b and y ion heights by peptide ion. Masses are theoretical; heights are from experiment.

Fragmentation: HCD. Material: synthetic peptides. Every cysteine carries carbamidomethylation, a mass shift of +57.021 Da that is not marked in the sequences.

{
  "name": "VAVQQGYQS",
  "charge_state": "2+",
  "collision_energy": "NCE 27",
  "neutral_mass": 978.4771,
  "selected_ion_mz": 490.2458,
  "ms2": [[106.050, 54, "y1"], [171.113, 54, "b2"], [234.108, 34, "y2"], [270.181, 16, "b3"], [397.172, 3, "y3"], [398.240, 26, "b4"], [454.193, 5, "y4"], [526.298, 26, "b5"], [582.252, 11, "y5"], [583.320, 100, "b6"], [710.310, 7, "y6"], [746.383, 59, "b7"], [809.379, 3, "y7"], [874.442, 10, "b8"]]
}

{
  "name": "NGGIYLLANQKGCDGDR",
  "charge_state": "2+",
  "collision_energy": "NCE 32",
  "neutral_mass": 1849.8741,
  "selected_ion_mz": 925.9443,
  "ms2": [[172.072, 17, "b2"], [175.119, 26, "y1"], [229.093, 61, "b3"], [342.177, 43, "b4"], [347.167, 50, "y3"], [462.194, 4, "y4"], [505.241, 21, "b5"], [617.286, 7, "y11^2"], [618.325, 13, "b6"], [622.225, 4, "y5"], [673.828, 17, "y12^2"], [679.246, 60, "y6"], [731.409, 6, "b7"], [755.359, 45, "y13^2"], [802.446, 5, "b8"], [807.341, 28, "y7"], [811.901, 5, "y14^2"], [840.412, 15, "y15^2"], [868.923, 5, "y16^2"], [916.489, 7, "b9"], [935.400, 8, "y8"], [1044.547, 5, "b10"], [1049.443, 48, "y9"], [1120.480, 100, "y10"], [1233.564, 72, "y11"], [1346.648, 30, "y12"], [1504.721, 5, "b14"], [1509.711, 24, "y13"]]
}

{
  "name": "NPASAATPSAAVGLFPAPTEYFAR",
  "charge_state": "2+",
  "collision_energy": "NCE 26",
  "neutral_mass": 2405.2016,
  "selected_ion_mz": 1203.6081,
  "ms2": [[175.119, 7, "y1"], [212.103, 7, "b2"], [370.172, 8, "b4"], [441.209, 7, "b5"], [512.246, 27, "b6"], [613.294, 39, "b7"], [883.431, 21, "y7"], [897.465, 6, "y17^2"], [1038.521, 16, "b12"], [1051.521, 76, "y9"], [1146.587, 4, "y23^2"], [1198.589, 36, "y10"], [1311.673, 6, "y11"], [1355.695, 14, "b15"], [1368.695, 42, "y12"], [1467.763, 21, "y13"], [1538.800, 16, "y14"], [1793.922, 100, "y17"], [1894.970, 22, "y18"]]
}

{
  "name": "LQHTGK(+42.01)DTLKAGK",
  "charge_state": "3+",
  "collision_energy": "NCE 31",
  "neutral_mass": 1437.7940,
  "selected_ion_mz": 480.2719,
  "ms2": [[147.113, 14, "y1"], [204.134, 18, "y2"], [242.150, 31, "b2"], [275.171, 35, "y3"], [309.203, 11, "y6^2"], [354.195, 2, "b6^2"], [366.716, 2, "y7^2"], [379.209, 15, "b3"], [403.266, 28, "y4"], [411.709, 8, "b7^2"], [451.769, 6, "y8^2"], [480.280, 62, "y9^2"], [516.350, 19, "y5"], [530.803, 41, "y10^2"], [599.333, 100, "y11^2"], [617.398, 20, "y6"], [646.852, 6, "b12^2"], [663.362, 2, "y12^2"], [707.383, 3, "b6"], [732.425, 28, "y7"], [822.410, 6, "b7"], [902.531, 2, "y8"], [923.458, 8, "b8"], [959.552, 17, "y9"], [1060.600, 15, "y10"]]
}

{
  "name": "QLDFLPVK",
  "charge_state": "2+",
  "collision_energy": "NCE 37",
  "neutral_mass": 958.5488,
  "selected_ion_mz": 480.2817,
  "ms2": [[147.113, 44, "y1"], [242.150, 2, "b2"], [246.181, 16, "y2"], [343.234, 100, "y3"], [357.177, 2, "b3"], [456.318, 21, "y4"], [603.386, 7, "y5"], [718.413, 16, "y6"], [831.497, 2, "y7"]]
}

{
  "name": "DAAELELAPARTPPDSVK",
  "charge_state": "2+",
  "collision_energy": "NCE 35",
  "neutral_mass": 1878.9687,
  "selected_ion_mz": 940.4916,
  "ms2": [[147.113, 32, "y1"], [187.071, 36, "b2"], [246.181, 7, "y2"], [258.108, 57, "b3"], [333.213, 21, "y3"], [387.151, 70, "b4"], [500.235, 30, "b5"], [534.296, 5, "y10^2"], [545.293, 4, "y5"], [569.814, 7, "y11^2"], [626.356, 8, "y12^2"], [629.278, 36, "b6"], [642.346, 29, "y6"], [690.878, 5, "y13^2"], [742.362, 10, "b7"], [743.393, 6, "y7"], [747.420, 7, "y14^2"], [811.941, 7, "y15^2"], [813.399, 6, "b8"], [847.460, 7, "y16^2"], [882.978, 5, "y17^2"], [970.532, 4, "y9"], [1067.584, 100, "y10"], [1138.621, 51, "y11"], [1238.638, 7, "b12"], [1251.706, 29, "y12"], [1380.748, 21, "y13"], [1493.832, 5, "y14"], [1547.770, 3, "b15"]]
}

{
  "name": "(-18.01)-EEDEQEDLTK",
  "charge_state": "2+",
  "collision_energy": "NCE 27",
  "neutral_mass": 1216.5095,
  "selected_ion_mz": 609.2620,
  "ms2": [[147.113, 33, "y1"], [241.082, 33, "b2"], [248.160, 58, "y2"], [356.109, 51, "b3"], [361.245, 23, "y3"], [367.190, 3, "y6^2"], [431.711, 2, "y7^2"], [476.271, 52, "y4"], [485.151, 25, "b4"], [489.225, 11, "y8^2"], [605.314, 100, "y5"], [613.210, 15, "b5"], [733.373, 88, "y6"], [742.253, 13, "b6"], [857.280, 8, "b7"], [862.415, 14, "y7"], [977.442, 13, "y8"], [1071.411, 4, "b9"]]
}

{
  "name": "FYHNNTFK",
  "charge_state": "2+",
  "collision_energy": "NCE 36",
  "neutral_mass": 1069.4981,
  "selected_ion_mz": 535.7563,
  "ms2": [[147.113, 50, "y1"], [294.181, 29, "y2"], [311.139, 4, "b2"], [380.690, 100, "y6^2"], [389.169, 2, "b6^2"], [395.229, 10, "y3"], [448.198, 27, "b3"], [462.222, 24, "y7^2"], [509.272, 20, "y4"], [562.241, 8, "b4"], [623.315, 63, "y5"], [676.284, 8, "b5"], [760.374, 66, "y6"], [777.331, 9, "b6"], [923.437, 9, "y7"]]
}